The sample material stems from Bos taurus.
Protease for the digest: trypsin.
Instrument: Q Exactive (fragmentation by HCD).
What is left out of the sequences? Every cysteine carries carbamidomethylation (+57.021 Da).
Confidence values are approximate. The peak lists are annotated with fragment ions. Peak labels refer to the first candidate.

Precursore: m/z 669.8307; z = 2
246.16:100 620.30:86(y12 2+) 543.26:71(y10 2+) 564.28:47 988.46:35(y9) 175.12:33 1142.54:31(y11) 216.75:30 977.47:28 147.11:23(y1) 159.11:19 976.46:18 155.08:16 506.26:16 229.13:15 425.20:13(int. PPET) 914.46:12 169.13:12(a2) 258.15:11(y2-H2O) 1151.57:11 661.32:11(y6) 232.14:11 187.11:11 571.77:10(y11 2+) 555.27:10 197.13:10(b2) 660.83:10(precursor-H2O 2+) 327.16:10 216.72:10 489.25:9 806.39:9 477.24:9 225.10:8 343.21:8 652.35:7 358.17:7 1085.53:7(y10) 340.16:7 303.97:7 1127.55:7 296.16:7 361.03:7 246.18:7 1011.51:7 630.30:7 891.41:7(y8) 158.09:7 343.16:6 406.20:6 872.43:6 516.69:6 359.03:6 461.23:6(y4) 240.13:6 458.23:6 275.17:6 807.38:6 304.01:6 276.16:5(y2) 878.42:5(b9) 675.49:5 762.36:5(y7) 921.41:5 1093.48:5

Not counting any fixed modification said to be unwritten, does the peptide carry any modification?
Nope.

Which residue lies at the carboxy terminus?
Lysine, i.e. K.

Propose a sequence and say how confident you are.
VPGPPETAEQGEK (near certain)

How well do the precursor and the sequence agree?
Calculated m/z: 669.8304; error: +0.4 ppm.